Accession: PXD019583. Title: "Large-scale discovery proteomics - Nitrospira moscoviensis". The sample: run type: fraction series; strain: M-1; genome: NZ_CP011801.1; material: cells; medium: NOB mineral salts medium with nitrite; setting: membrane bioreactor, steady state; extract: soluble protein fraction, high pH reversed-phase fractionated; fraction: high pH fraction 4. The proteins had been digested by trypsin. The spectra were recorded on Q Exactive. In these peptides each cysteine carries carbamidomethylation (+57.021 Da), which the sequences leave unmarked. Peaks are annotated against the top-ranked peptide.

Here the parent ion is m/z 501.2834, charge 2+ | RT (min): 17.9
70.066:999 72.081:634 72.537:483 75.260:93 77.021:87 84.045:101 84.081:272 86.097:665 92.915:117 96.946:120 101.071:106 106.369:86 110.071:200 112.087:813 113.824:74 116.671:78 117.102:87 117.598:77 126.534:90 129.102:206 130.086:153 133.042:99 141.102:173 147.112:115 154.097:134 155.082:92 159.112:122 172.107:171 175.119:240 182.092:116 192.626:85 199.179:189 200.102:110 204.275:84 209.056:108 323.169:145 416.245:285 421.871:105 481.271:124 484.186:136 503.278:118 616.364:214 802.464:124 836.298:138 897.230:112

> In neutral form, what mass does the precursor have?
First m/z − 1.00728, then × 2: 1000.552 Da.

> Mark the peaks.
y1+ (147.112), y4+ (416.245), y5+ (503.278), y6+ (616.364), y8+ (802.464), b2+ (200.102), y1-H2O+ (129.102), y1-NH3+ (130.086), b2-H2O+ (182.092), b5-H2O+ (481.271), a1+ (101.071), a2+ (172.107), imm(P) (70.066), imm(V) (72.081), imm(Q-NH3) (84.045), imm(K-NH3) (84.081), imm(L/I) (86.097)

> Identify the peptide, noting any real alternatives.
  QASVLSPTAK, probability 99%

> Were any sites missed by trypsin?
None.

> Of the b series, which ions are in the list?
b2.